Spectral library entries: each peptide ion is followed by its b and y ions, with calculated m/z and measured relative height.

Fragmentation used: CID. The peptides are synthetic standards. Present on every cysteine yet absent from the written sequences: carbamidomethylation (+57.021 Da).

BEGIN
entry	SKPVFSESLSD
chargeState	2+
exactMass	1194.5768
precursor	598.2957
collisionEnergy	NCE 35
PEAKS
#1 216.134   24 [b2]
#2 221.077   31 [y2]
#3 280.166   1 [b5++]
#4 313.187   1 [b3]
#5 334.161   3 [y3]
#6 412.255   13 [b4]
#7 421.193   8 [y4]
#8 431.719   1 [b8++]
#9 488.261   4 [b9++]
#10 531.777   32 [b10++]
#11 550.235   8 [y5]
#12 559.324   36 [b5]
#13 637.268   33 [y6]
#14 646.356   9 [b6]
#15 775.398   21 [b7]
#16 784.336   31 [y7]
#17 862.430   9 [b8]
#18 883.404   1 [y8]
#19 975.515   67 [b9]
#20 980.457   100 [y9]
#21 1062.547   7 [b10]
#22 1108.552   1 [y10]
END

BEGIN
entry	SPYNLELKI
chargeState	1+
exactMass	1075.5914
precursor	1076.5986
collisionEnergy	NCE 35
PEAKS
#1 348.155   4 [b3]
#2 373.281   4 [y3]
#3 462.198   19 [b4]
#4 502.324   10 [y4]
#5 575.282   35 [b5]
#6 615.408   11 [y5]
#7 704.325   89 [b6]
#8 729.451   37 [y6]
#9 817.409   100 [b7]
#10 892.514   25 [y7]
#11 945.504   74 [b8]
#12 989.567   3 [y8]
END

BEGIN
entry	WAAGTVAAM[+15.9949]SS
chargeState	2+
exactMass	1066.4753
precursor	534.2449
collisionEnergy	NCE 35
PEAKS
#1 193.082   3 [y2]
#2 258.124   2 [b2]
#3 329.161   3 [b3]
#4 340.117   3 [y3]
#5 386.182   2 [b4]
#6 411.154   8 [y4]
#7 482.192   100 [y5]
#8 487.230   3 [b5]
#9 581.260   3 [y6]
#10 586.298   8 [b6]
#11 657.336   5 [b7]
#12 682.308   1 [y7]
#13 728.373   3 [b8]
#14 739.329   3 [y8]
#15 810.366   1 [y9]
#16 875.408   4 [b9]
#17 881.403   1 [y10]
#18 962.440   3 [b10]
END

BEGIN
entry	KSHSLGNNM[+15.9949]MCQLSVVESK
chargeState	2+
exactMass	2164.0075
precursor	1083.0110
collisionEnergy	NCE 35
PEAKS
#1 353.193   2 [b3]
#2 363.187   4 [y3]
#3 440.225   1 [b4]
#4 462.256   9 [y4]
#5 525.268   1 [y9++]
#6 553.309   3 [b5]
#7 561.324   4 [y5]
#8 590.789   1 [y10++]
#9 610.331   4 [b6]
#10 648.356   19 [y6]
#11 664.306   1 [y11++]
#12 724.374   5 [b7]
#13 759.337   2 [b13++]
#14 761.440   6 [y7]
#15 778.349   1 [y13++]
#16 802.853   3 [b14++]
#17 838.417   8 [b8]
#18 889.499   5 [y8]
#19 901.921   8 [b16++]
#20 975.448   26 [y17++]
#21 985.452   4 [b9]
#22 1009.958   18 [b18++]
#23 1018.964   100 [y18++]
#24 1049.530   8 [y9]
#25 1116.492   3 [b10]
#26 1180.570   1 [y10]
#27 1276.523   2 [b11]
#28 1327.605   8 [y11]
#29 1404.582   7 [b12]
#30 1441.648   5 [y12]
#31 1517.666   11 [b13]
#32 1555.691   4 [y13]
#33 1612.713   12 [y14]
#34 1703.766   8 [b15]
#35 1725.797   6 [y15]
#36 1802.835   8 [b16]
#37 1812.829   7 [y16]
END

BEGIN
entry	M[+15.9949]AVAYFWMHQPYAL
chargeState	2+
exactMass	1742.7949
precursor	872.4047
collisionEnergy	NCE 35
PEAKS
#1 318.148   6 [b3]
#2 366.202   1 [y3]
#3 389.185   4 [b4]
#4 430.210   1 [y7++]
#5 463.255   8 [y4]
#6 523.250   1 [y8++]
#7 552.249   6 [b5]
#8 577.252   1 [b9++]
#9 591.314   2 [y5]
#10 641.281   9 [b10++]
#11 678.316   1 [y10++]
#12 689.807   12 [b11++]
#13 699.317   10 [b6]
#14 728.373   19 [y6]
#15 763.368   4 [y12++]
#16 771.339   55 [b12++]
#17 798.887   10 [y13++]
#18 806.857   100 [b13++]
#19 859.413   8 [y7]
#20 885.396   4 [b7]
#21 1016.437   11 [b8]
#22 1045.492   19 [y8]
#23 1153.496   6 [b9]
#24 1192.561   14 [y9]
#25 1281.554   14 [b10]
#26 1355.624   8 [y10]
#27 1378.607   1 [b11]
#28 1426.661   14 [y11]
#29 1525.730   2 [y12]
#30 1541.670   1 [b12]
#31 1596.767   1 [y13]
#32 1612.708   1 [b13]
END